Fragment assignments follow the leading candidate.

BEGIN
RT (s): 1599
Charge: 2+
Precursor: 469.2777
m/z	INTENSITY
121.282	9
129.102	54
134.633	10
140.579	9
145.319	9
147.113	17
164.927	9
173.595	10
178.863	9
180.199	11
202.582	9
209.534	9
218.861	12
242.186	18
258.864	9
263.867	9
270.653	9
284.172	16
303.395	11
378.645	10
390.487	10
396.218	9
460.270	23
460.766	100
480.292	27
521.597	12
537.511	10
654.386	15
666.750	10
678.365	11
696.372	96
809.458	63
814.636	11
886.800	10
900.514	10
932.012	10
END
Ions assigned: y1-H2O 129.102; y1 147.113; b2 242.186; y2 284.172; b7++ 396.218; precursor-H2O++ 460.270; precursor-NH3++ 460.766; y4 480.292; b6 654.386; y6-H2O 678.365; y6 696.372; y7 809.458
ID: KLSEPVHK
Assignment confidence: high
Competing matches: n/a
PTMs: none
Molecular formula: C42H72N12O12
Calculated mass: 936.5393 Da
Mass error: +1.7 ppm
Bond coverage: 5 of 7
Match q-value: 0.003
Observed mass: 936.541 Da
Peptide ends: one end was not made by the enzyme
Order not shown by the fragments: S3-E4, P5-V6

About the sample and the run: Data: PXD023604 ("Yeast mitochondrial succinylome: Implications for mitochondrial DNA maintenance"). Sample origin: Saccharomyces cerevisiae. The sample: material: mitochondria (mitoplasts); genotype: wild type; extract: anti-succinyllysine enrichment. The peptides come from proteins digested with trypsin. Instrument = LTQ Orbitrap Elite; fragmentation = HCD.